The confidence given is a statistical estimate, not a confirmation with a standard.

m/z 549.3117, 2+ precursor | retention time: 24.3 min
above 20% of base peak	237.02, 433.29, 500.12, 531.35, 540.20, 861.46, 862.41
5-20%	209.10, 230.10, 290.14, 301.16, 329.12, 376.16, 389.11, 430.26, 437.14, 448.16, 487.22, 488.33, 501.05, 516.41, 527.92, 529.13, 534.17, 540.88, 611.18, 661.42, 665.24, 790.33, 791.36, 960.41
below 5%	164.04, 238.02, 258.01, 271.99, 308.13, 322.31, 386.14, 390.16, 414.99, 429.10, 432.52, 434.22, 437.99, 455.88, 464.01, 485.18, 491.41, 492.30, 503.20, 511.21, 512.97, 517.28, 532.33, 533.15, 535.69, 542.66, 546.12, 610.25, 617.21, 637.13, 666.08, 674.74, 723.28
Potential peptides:
- HVAEDLGK(+229.16) (prob. 0.99)
Modifications: a TMT 6/10/11-plex tag on K8
Calculated monoisotopic mass: 1096.6080 Da
Intensity explained: 57%
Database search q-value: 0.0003
Residues the ladder does not order: D5-L6
Peak labels:
  376.16 y1
  433.29 y2
  661.42 y4
  790.33 y5
  861.46 y6
  960.41 y7
  237.02 b2
  308.13 b3
  437.14 b4
  665.24 b6
  290.14 b3-H2O
  534.17 b5-H2O
  209.10 a2
  540.20 prec-H2O++
  434.22 y2 iso1
  666.08 b6 iso1
  791.36 y5 iso1
  862.41 y6 iso1

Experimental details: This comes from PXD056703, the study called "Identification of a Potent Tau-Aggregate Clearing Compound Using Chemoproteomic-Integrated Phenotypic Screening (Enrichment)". The sample was sourced from Homo sapiens. Experimental condition: strain: SH-SY5Y; material: cell lysate; extract: streptavidin enrichment of probe-labelled proteins. Proteolysis was carried out with trypsin. MS/MS on Orbitrap Fusion Lumos, fragmentation by CID. MS2 resolution: low (0.5 m/z tolerance).